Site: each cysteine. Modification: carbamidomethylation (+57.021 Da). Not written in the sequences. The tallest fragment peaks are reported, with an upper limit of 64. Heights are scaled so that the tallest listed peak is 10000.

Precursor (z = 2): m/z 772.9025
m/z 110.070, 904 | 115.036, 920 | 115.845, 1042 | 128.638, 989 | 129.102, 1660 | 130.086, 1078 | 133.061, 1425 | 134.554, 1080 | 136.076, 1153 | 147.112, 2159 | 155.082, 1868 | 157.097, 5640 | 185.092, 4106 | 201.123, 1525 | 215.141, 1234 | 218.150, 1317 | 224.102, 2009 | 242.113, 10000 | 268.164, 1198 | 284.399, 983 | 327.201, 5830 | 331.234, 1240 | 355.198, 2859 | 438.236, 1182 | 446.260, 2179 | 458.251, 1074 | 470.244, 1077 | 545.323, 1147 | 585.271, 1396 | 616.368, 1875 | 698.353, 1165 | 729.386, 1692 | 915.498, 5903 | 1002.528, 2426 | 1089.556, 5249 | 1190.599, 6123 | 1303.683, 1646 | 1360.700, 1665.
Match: SPGLTSAPAMAVDLSK
Estimated confidence: 90%
Chemical formula: C66H113N17O23S | Monoisotopic mass: 1543.7916 Da | Precursor error: -0.7 ppm | Neutral mass: 1543.790 Da
Ions assigned: 129.10 y1-H2O, 130.09 y1-NH3, 147.11 y1, 155.08 internal-PG, 157.10 a2, 185.09 b2, 201.12 internal-LS, 215.14 internal-LT, 224.10 b3-H2O, 242.11 b3, 268.16 internal-PGL, 327.20 a4, 355.20 b4, 438.24 b5-H2O, 470.24 internal-PAMAV, 585.27 internal-PAMAVD, 729.39 y15++, 1002.53 y10, 1089.56 y11, 1190.60 y12, 1303.68 y13, 1360.70 y14

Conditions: enzyme=trypsin. The measurements used Q Exactive HF as the mass spectrometer and HCD for fragmentation.